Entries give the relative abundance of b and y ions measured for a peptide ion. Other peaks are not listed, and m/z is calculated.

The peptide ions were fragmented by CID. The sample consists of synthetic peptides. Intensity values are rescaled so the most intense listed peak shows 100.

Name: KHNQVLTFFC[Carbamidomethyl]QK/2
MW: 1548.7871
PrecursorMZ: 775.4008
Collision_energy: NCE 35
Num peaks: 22
266.161 2 b2
380.204 1 b3
435.202 4 y3
558.303 2 b9²⁺
582.270 7 y4
607.331 5 b5
638.319 2 b10²⁺
642.824 1 y10²⁺
702.348 11 b11²⁺
711.353 100 y11²⁺
720.415 8 b6
729.339 10 y5
821.463 4 b7
830.387 11 y6
943.471 15 y7
968.531 5 b8
1042.539 7 y8
1115.600 5 b9
1170.598 7 y9
1275.630 3 b10
1284.641 17 y10
1421.699 2 y11

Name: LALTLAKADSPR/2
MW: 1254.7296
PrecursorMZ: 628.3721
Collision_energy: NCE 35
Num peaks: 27
185.128 4 b2
272.172 5 y2
298.213 8 b3
359.204 91 y3
372.704 2 y7²⁺
391.760 1 b8²⁺
399.260 17 b4
429.246 5 y8²⁺
449.274 5 b9²⁺
474.231 21 y4
479.769 29 y9²⁺
512.344 10 b5
536.311 57 y10²⁺
541.316 2 b11²⁺
545.268 78 y5
571.830 23 y11²⁺
583.381 12 b6
673.363 75 y6
711.476 6 b7
744.400 100 y7
782.513 16 b8
857.484 44 y8
897.540 84 b9
958.532 29 y9
984.572 8 b10
1071.616 4 y10
1081.625 1 b11

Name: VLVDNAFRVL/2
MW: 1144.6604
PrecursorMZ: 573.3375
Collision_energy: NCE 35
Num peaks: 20
213.160 31 b2
231.170 17 y2
312.228 10 b3
387.271 33 y3
427.255 11 b4
458.256 69 b8²⁺
467.261 19 y8²⁺
507.790 100 b9²⁺
523.803 13 y9²⁺
534.340 55 y4
541.298 7 b5
605.377 19 y5
612.335 14 b6
719.420 26 y6
759.404 10 b7
834.447 60 y7
915.505 65 b8
933.515 88 y8
1014.573 14 b9
1046.599 2 y9

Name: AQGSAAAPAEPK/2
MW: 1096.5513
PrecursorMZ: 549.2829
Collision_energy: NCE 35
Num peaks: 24
200.103 4 b2
244.166 36 y2
257.124 7 b3
342.190 46 y7²⁺
344.156 12 b4
373.208 7 y3
377.708 3 y8²⁺
415.194 20 b5
421.224 25 y9²⁺
444.245 7 y4
449.735 17 y10²⁺
486.231 30 b6
513.764 42 y11²⁺
541.298 100 y5
557.268 13 b7
612.335 51 y6
654.321 17 b8
683.372 88 y7
725.358 10 b9
754.409 35 y8
841.441 35 y9
854.400 48 b10
898.463 17 y10
951.453 9 b11

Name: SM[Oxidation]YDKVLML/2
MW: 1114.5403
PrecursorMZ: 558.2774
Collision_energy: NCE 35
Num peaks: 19
235.075 20 b2
263.142 23 y2
302.199 2 y5²⁺
359.712 2 y6²⁺
370.668 2 b6²⁺
376.226 5 y3
398.138 5 b3
427.210 89 b7²⁺
441.244 3 y7²⁺
475.295 9 y4
492.730 100 b8²⁺
513.165 7 b4
603.390 3 y5
641.260 6 b5
718.417 6 y6
740.328 10 b6
853.412 60 b7
881.480 25 y7
984.453 39 b8

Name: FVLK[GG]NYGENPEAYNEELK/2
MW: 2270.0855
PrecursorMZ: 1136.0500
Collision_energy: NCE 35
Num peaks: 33
389.239 2 y3
518.282 5 y4
602.366 12 b4
632.325 19 y5
703.341 2 b11²⁺
716.409 7 b5
778.349 1 y13²⁺
795.388 31 y6
820.391 5 b13²⁺
866.425 34 y7
879.472 18 b6
936.494 4 b7
941.934 2 b15²⁺
956.440 31 y15²⁺
995.468 6 y8
1006.455 3 b16²⁺
1012.982 35 y16²⁺
1062.997 4 b17²⁺
1065.536 19 b8
1092.521 100 y9
1179.579 28 b9
1206.564 41 y10
1276.632 1 b10
1335.606 10 y11
1392.628 63 y12
1405.675 12 b11
1476.712 14 b12
1555.691 29 y13
1639.775 15 b13
1669.734 44 y14
1753.818 4 b14
1882.861 5 b15
1911.872 3 y15

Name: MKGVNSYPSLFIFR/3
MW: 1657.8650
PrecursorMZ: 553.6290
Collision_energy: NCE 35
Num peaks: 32
175.119 2 y1
291.674 6 y4²⁺
309.157 2 b6²⁺
322.187 13 y2
348.216 4 y5²⁺
390.689 10 b7²⁺
391.732 5 y6²⁺
416.233 2 b4
435.271 32 y3
439.215 11 b8²⁺
440.258 100 y7²⁺
482.731 12 b9²⁺
521.790 13 y8²⁺
530.276 79 b5
539.273 23 b10²⁺
565.306 1 y9²⁺
582.340 81 y4
612.808 21 b11²⁺
617.308 12 b6
622.327 2 y10²⁺
669.350 13 b12²⁺
671.861 2 y11²⁺
695.424 15 y5
700.372 4 y12²⁺
742.884 5 b13²⁺
764.420 7 y13²⁺
780.371 93 b7
782.456 18 y6
877.424 1 b8
879.509 14 y7
964.456 3 b9
1077.540 1 b10

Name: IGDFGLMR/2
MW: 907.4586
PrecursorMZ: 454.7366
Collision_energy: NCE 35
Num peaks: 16
171.113 26 b2
175.119 42 y1
286.140 46 b3
306.159 25 y2
312.170 2 y5²⁺
369.684 8 y6²⁺
398.195 3 y7²⁺
419.243 22 y3
433.208 50 b4
476.265 99 y4
490.230 10 b5
603.314 12 b6
623.333 60 y5
734.354 8 b7
738.360 92 y6
795.382 100 y7

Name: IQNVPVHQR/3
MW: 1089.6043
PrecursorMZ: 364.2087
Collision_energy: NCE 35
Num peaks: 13
175.119 2 y1
220.622 4 y3²⁺
242.150 26 b2
303.178 3 y2
318.682 33 y5²⁺
356.193 4 b3
394.724 1 b7²⁺
425.238 100 y7²⁺
440.236 6 y3
455.261 2 b4
489.267 33 y8²⁺
552.314 2 b5
636.358 26 y5

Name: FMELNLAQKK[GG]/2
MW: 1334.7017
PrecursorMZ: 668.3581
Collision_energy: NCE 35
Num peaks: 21
261.156 25 y1
279.116 24 b2
389.251 34 y2
408.159 33 b3
464.782 2 y7²⁺
517.309 34 y3
521.243 24 b4
529.304 23 y8²⁺
538.284 7 b9²⁺
588.346 100 y4
594.824 15 y9²⁺
635.286 24 b5
701.430 41 y5
748.370 24 b6
815.473 64 y6
819.407 12 b7
928.557 33 y7
947.466 12 b8
1057.600 29 y8
1075.560 17 b9
1188.641 7 y9

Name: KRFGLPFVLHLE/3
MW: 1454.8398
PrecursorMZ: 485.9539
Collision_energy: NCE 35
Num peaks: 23
148.060 3 y1
245.150 7 b4²⁺
261.145 13 y2
285.203 1 b2
301.692 12 b5²⁺
305.682 3 y5²⁺
350.219 19 b6²⁺
398.203 7 y3
423.753 26 b7²⁺
427.742 100 y7²⁺
473.287 17 b8²⁺
511.287 19 y4
529.829 10 b9²⁺
586.329 9 y10²⁺
598.359 55 b10²⁺
602.377 57 b5
610.356 35 y5
654.901 16 b11²⁺
664.380 5 y11²⁺
757.424 20 y6
846.498 2 b7
854.477 13 y7
1058.651 1 b9